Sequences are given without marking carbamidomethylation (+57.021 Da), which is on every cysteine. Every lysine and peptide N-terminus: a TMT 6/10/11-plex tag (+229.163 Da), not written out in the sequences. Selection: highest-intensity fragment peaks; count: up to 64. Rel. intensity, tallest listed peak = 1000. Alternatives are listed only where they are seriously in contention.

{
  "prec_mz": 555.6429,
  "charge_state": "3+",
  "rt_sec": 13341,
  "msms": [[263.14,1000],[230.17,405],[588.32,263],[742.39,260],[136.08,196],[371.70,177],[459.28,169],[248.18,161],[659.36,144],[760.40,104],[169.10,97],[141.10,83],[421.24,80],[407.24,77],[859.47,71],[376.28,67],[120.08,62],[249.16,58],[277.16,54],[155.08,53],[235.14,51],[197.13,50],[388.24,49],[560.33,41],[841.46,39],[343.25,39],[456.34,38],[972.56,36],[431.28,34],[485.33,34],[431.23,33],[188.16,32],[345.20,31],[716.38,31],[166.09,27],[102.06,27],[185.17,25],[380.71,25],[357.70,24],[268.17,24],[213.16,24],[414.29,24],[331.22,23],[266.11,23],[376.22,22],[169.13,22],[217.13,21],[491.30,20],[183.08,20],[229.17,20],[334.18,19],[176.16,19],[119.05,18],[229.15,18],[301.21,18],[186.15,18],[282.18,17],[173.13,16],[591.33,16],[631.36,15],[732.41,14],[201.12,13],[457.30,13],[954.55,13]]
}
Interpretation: TGAEATVIYVPAPF - 0.99
Elemental formula: C76[13C]4H122N15[15N]O22 | Theoretical neutral mass: 1663.9024 Da | Explained intensity: 75% | Backbone bonds with an ion: 12 of 13 | Measured neutral mass: 1663.907 Da | Order not fixed by the main ion series: Y9-V10
Annotation: 102.06: Imm-E | 120.08: Imm-F | 136.08: Imm-Y | 141.10: internal-PA-CO | 166.09: y1 | 169.10: internal-PA | 169.13: internal-VP-CO | 173.13: internal-TV-CO | 185.17: internal-VI-CO | 197.13: internal-VP | 201.12: internal-TV | 213.16: internal-VI | 230.17: cleaved tag | 249.16: internal-IY-CO | 263.14: y2 | 268.17: internal-VPA | 277.16: internal-IY | 331.22: b1 | 334.18: y3 | 376.22: internal-VIY | 388.24: b2 | 431.23: y4 | 431.28: a3 | 459.28: b3 | 560.33: a4 | 588.32: b4 | 631.36: a5 | 659.36: b5 | 732.41: a6 | 742.39: b6-H2O | 760.40: b6 | 841.46: b7-H2O | 859.47: b7 | 954.55: b8-H2O | 972.56: b8

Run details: The digesting enzyme was trypsin. Mass spectrometer Q Exactive HF, fragmentation HCD.